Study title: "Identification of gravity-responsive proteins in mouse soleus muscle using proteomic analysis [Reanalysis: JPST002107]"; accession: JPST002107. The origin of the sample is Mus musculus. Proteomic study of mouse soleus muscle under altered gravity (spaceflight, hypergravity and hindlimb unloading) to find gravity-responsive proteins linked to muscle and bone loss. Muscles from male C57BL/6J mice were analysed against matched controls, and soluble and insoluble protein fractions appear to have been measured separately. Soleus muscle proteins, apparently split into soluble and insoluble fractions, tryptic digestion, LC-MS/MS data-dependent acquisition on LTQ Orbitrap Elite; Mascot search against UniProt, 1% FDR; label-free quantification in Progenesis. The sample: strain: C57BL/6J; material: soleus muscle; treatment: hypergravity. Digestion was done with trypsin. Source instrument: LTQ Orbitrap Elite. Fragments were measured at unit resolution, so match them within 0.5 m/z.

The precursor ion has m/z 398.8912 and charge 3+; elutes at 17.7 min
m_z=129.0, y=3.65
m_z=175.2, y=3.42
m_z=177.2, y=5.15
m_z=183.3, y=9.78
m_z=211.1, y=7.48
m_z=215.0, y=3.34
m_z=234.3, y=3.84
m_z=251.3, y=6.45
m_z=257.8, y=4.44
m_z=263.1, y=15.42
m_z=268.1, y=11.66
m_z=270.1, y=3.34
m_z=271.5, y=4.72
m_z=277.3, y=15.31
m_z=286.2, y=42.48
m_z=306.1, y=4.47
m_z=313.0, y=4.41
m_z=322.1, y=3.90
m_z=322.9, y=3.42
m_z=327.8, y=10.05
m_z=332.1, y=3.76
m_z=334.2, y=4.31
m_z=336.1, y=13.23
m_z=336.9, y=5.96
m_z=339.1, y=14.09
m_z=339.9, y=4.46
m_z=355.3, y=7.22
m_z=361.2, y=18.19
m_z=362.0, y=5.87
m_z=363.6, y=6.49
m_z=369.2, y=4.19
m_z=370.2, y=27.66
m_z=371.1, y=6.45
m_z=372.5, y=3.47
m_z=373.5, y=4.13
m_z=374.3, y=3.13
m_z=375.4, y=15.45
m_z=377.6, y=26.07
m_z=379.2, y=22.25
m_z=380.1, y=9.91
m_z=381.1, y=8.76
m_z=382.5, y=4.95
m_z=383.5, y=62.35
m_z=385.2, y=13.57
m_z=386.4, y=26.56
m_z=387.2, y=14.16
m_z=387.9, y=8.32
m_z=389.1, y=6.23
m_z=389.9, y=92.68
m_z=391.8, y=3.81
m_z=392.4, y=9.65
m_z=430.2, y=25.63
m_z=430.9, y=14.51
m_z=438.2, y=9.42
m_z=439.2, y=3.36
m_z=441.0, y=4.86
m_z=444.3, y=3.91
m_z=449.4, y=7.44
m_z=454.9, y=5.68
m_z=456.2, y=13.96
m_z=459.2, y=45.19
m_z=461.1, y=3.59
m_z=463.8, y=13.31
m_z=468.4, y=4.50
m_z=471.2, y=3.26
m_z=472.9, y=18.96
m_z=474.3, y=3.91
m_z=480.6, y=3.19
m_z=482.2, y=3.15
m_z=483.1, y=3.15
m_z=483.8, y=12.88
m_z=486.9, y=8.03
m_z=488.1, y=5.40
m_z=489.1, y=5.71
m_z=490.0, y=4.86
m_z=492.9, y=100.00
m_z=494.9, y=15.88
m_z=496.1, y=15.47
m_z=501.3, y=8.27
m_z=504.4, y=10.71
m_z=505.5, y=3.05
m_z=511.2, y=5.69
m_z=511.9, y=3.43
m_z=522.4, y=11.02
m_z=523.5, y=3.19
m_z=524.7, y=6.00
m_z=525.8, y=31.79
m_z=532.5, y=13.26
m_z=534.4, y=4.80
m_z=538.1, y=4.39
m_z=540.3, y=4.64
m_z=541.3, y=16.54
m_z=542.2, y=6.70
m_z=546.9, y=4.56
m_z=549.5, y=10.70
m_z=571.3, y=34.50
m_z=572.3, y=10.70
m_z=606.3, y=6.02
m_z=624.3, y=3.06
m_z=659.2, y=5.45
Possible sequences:
#1 PLSGTPAPNK(+57.02)R | 0.70
Peak annotations:
- y1, 175.2
- b2, 211.1
- b6^2, 277.3
- y4^2, 286.2
- b4, 355.3
- y6^2, 370.2
- b5 or y3-H2O, 456.2
- y3, 474.3
- y9^2, 492.9
- y10^2, 549.5
- y4, 571.3
- y4 isotope, 572.3
- b7, 624.3